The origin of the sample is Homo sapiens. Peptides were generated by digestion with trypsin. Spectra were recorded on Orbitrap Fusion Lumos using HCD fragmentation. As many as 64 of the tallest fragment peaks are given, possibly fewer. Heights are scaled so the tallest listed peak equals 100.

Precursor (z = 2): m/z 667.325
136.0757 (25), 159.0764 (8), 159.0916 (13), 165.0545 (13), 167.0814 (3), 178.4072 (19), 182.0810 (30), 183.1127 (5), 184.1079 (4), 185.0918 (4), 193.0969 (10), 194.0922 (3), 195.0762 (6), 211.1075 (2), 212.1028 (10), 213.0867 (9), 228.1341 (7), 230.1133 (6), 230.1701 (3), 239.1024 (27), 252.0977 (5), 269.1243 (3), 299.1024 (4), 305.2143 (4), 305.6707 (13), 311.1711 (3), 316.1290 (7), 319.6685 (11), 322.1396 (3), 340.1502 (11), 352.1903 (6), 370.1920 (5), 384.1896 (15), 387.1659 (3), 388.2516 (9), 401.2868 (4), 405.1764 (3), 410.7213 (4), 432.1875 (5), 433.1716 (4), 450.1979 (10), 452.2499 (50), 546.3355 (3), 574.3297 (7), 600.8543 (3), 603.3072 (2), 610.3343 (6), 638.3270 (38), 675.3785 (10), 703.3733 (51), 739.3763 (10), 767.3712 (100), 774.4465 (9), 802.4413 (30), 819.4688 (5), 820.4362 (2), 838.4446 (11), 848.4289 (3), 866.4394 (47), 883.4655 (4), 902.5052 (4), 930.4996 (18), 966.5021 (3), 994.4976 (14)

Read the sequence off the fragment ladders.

Precursor m/z 667.325, charge 2+, neutral mass 1332.635 Da.

The y series is read from the C-terminus and starts from water plus a proton (19.018):
y1 182.0810: +163.0632 = Y
y2 239.1024: +57.0214 = G
y3 340.1502: +101.0478 = T
Remaining mass between the last y ion and MH+: 993.49 = a stretch that the mass alone does not identify

b series from the N-terminal end, starting value H+ (1.007):
b1 452.2499: +451.2426 = M(+15.99) with the terminal +304.21
b2 638.3270: +186.0771 = W
b3 767.3712: +129.0442 = E
b4 866.4394: +99.0682 = V
b5 994.4976: +128.0582 = Q
Remaining mass between the last b ion and MH+ - H2O: 321.13 = a stretch that the mass alone does not identify

The matched peptide is (tmtpro)-M(ox)WEVQTGY, calculated mass 1332.634 Da.

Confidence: secure, 99%
What each peak is: 136.0757 is imm(Y); 159.0764 is internal TG; 159.0916 is imm(W); 182.0810 is y1; 212.1028 is internal QT-H2O; 228.1341 is internal VQ; 230.1133 is internal QT; 239.1024 is y2; 305.2143 is cleaved tag; 316.1290 is internal WE; 322.1396 is y3-H2O; 340.1502 is y3; 450.1979 is y4-H2O; 452.2499 is b1; 574.3297 is b2-CH4SO; 610.3343 is a2; 638.3270 is b2; 703.3733 is b3-CH4SO; 739.3763 is a3; 767.3712 is b3; 802.4413 is b4-CH4SO; 838.4446 is a4; 848.4289 is b4-H2O; 866.4394 is b4; 930.4996 is b5-CH4SO; 966.5021 is a5; 994.4976 is b5